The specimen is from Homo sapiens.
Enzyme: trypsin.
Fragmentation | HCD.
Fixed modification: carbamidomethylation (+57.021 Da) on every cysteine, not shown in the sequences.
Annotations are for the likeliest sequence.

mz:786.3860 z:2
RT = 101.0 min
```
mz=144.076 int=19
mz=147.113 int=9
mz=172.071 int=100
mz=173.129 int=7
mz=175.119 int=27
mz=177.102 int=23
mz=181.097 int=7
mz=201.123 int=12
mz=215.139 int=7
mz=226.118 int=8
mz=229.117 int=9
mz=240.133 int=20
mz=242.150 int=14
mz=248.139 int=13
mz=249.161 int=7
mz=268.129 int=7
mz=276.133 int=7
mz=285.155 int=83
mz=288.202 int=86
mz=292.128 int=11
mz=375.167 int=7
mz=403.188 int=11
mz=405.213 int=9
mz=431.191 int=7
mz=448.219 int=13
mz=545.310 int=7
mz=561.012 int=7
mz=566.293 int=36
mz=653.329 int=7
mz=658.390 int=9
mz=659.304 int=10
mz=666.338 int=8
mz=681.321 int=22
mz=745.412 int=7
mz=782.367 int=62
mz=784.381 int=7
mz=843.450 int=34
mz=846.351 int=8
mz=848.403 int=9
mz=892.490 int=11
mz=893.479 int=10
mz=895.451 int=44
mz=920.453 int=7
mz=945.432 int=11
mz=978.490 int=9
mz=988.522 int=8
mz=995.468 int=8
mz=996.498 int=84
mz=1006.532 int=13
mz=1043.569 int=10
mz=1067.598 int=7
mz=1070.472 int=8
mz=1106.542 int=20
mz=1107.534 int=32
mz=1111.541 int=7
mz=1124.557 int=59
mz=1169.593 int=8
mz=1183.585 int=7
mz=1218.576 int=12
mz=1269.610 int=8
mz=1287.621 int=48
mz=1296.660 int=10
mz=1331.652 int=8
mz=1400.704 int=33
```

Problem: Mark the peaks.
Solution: [(144.076, "a1"), (172.071, "b1"), (175.119, "y1"), (201.123, "internal-DI-CO"), (215.139, "internal-TL"), (229.117, "internal-DI"), (268.129, "b2-NH3"), (285.155, "b2"), (288.202, "y2"), (292.128, "internal-YQ"), (405.213, "internal-LYQ"), (431.191, "b3-NH3"), (448.219, "b3"), (566.293, "y4"), (681.321, "y5"), (782.367, "y6"), (895.451, "y7"), (978.490, "y8-H2O"), (996.498, "y8"), (1106.542, "y9-H2O"), (1107.534, "y9-NH3"), (1124.557, "y9"), (1269.610, "y10-H2O"), (1287.621, "y10"), (1400.704, "y11")]

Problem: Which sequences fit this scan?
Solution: (carb)-QLYQTLTDYDIR [99%]

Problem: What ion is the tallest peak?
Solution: m/z: 172.071 | Ion: b1 | Description: the first residue (Q), charge 1+

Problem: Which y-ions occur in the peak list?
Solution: y1, y2, y4, y5, y6, y7, y8, y9, y10 and y11.

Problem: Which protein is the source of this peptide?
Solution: Casein kinase II subunit alpha (CSNK2A1, P68400), residues 123 to 134; the same sequence is also encoded elsewhere (other genes: 1).

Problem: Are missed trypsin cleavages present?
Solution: Missed cleavages: none.